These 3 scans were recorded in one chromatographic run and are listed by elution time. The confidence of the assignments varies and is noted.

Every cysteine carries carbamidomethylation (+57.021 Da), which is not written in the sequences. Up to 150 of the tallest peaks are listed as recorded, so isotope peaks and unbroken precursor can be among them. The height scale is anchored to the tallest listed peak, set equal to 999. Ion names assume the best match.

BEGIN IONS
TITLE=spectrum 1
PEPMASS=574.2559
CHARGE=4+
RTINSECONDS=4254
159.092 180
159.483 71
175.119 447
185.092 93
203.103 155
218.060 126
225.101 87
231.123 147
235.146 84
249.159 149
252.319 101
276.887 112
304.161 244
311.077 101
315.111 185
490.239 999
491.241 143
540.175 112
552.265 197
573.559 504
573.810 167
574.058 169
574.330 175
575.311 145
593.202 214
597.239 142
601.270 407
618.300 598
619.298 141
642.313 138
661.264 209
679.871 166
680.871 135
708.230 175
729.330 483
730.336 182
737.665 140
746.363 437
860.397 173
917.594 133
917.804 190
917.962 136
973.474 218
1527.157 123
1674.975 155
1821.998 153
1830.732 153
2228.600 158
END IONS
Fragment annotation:
175.12: y1
304.16: y2
490.24: y3
618.30: y4
746.36: y5
860.40: y6
973.47: y7
315.11: b3
593.20: b5
708.23: b6
597.24: b10(2+)
661.26: b11(2+)
601.27: y4-NH3
729.33: y5-NH3
218.06: int(GC)
159.09: immonium W
491.24: y3+i
619.30: y4+i
730.34: y5-NH3+i
Peptide call: PGCYDN[+0.9840]GKHYQINQQWER (confident)

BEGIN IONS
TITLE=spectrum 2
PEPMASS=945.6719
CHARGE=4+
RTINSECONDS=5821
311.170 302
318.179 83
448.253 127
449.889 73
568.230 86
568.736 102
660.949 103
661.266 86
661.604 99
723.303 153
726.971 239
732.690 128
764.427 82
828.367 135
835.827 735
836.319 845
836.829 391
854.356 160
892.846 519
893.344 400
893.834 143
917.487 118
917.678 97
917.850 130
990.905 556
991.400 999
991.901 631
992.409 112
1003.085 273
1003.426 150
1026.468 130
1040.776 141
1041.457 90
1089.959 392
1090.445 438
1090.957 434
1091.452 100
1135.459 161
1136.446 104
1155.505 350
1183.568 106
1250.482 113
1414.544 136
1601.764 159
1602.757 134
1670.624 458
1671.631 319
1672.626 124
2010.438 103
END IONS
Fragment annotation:
448.25: y4
723.30: y6
854.36: y7
991.40: y8
1135.46: y10
568.23: y10(2+)
1250.48: y11
1670.62: y14
835.83: y14(2+)
892.85: y15(2+)
568.74: y10(2+)+i
893.34: y15(2+)+i
992.41: y8+i
1671.63: y14+i
1672.63: y14+2i
Peptide call: [+42.0106]-FAVTNQIGPVKEDSDPTPGNPCYDGSHMCDTTAR (possible)

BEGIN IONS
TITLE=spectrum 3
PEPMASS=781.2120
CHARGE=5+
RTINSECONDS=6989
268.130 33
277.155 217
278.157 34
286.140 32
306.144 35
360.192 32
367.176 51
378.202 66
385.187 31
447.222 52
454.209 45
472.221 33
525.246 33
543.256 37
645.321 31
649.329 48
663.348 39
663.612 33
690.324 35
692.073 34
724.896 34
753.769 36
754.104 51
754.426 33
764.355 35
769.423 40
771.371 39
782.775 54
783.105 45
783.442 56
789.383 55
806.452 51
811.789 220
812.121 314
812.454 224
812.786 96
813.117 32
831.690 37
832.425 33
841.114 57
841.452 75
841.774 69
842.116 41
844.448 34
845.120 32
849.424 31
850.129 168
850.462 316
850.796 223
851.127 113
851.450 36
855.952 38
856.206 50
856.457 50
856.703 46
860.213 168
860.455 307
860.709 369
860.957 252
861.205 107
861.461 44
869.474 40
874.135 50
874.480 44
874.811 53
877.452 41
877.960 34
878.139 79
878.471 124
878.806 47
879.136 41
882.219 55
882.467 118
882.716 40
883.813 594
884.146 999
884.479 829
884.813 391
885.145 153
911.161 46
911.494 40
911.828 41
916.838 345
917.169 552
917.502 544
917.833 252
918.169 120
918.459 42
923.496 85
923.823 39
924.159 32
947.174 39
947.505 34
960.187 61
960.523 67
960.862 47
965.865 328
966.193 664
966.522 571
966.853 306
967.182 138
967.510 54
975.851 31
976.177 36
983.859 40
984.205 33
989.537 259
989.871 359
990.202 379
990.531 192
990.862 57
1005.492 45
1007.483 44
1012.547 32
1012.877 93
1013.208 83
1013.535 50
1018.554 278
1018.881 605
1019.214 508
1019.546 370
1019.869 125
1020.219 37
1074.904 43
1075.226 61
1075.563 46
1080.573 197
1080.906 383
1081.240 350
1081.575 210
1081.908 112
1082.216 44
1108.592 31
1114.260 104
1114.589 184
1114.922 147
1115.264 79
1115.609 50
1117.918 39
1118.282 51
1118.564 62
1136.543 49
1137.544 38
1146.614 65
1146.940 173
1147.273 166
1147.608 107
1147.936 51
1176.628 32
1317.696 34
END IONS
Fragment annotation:
753.77: y19(3+)
811.79: y21(3+)
850.13: y22(3+)
883.81: y23(3+)
916.84: y24(3+)
965.87: y25(3+)
989.54: y26(3+)
1018.55: y27(3+)
1080.57: y28(3+)
1114.26: y29(3+)
1146.61: y30(3+)
277.16: b2
378.20: b3
849.42: b7
1007.48: b9
1136.54: b20(2+)
360.19: b3-H2O
447.22: b4-H2O
645.32: b6-H2O
268.13: int(TSP-H2O)
286.14: int(TSP)
306.14: int(SAF)
367.18: int(PTW-H2O)
385.19: int(PTW)
472.22: int(SPTW)
543.26: int(PTWSA)
690.32: int(PTWSAF)
278.16: b2+i
754.10: y19(3+)+i
812.12: y21(3+)+i
812.45: y21(3+)+2i
812.79: y21(3+)+3i
850.46: y22(3+)+i
850.80: y22(3+)+2i
851.13: y22(3+)+3i
884.15: y23(3+)+i
884.48: y23(3+)+2i
884.81: y23(3+)+3i
917.17: y24(3+)+i
917.50: y24(3+)+2i
917.83: y24(3+)+3i
966.19: y25(3+)+i
966.52: y25(3+)+2i
966.85: y25(3+)+3i
989.87: y26(3+)+i
990.20: y26(3+)+2i
990.53: y26(3+)+3i
1018.88: y27(3+)+i
1019.21: y27(3+)+2i
1019.55: y27(3+)+3i
1080.91: y28(3+)+i
1081.24: y28(3+)+2i
1081.58: y28(3+)+3i
1114.59: y29(3+)+i
1114.92: y29(3+)+2i
1115.26: y29(3+)+3i
1146.94: y30(3+)+i
1147.27: y30(3+)+2i
1147.61: y30(3+)+3i
Peptide call: IYTSPTWSAFVTDSSWSARKSQLVYQSRRGPLVK (probable)

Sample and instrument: Organism(s): Homo sapiens. Experimental condition: strain: SKOV3; material: exosomes from cell culture; health: epithelial ovarian cancer; method: Q Exactive LC-MS/MS. Proteolysis was carried out with trypsin. The technique used to fragment the peptides was HCD.